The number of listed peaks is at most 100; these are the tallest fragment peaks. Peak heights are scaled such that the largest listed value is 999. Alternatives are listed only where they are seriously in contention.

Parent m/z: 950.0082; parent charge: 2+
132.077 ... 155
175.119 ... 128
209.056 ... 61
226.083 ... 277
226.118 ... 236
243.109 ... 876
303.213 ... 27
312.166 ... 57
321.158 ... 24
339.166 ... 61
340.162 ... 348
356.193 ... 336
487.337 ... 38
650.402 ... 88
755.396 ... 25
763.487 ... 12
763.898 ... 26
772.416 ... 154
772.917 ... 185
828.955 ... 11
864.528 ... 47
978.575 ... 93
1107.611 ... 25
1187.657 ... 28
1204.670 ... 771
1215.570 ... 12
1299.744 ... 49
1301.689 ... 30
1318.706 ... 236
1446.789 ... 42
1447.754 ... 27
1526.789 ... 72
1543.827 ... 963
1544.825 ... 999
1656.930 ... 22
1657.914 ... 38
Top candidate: NQLPQNPENTIYAIKR
Confidence: 99%
Mods: none
Matched intensity: 93%
Cleavages seen: 13 of 15
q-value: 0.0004
Protein's organism: Leishmania mexicana
Measured neutral mass: 1898.002 Da
Fragment ions: y1 at 175.119, b2-NH3 at 226.083, internal PQ at 226.118, b2 at 243.109, y2 at 303.213, b3-NH3 at 339.166, internal PQN at 340.162, b3 at 356.193, y4 at 487.337, y5 at 650.402, y6 at 763.487, y13-NH3^2 at 763.898, y13^2 at 772.416, y13^2+i at 772.917, y14^2 at 828.955, y7 at 864.528, y8 at 978.575, y9 at 1107.611, y10-NH3 at 1187.657, y10 at 1204.670, y11-NH3 at 1301.689, y11 at 1318.706, y12 at 1446.789, y13-NH3 at 1526.789, y13 at 1543.827, y13+i at 1544.825, y14 at 1656.930

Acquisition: The analysed material came from Leishmania mexicana MHOM/GT/2001/U1103. The peptides come from proteins digested with trypsin. What were the spectra measured on? Q Exactive.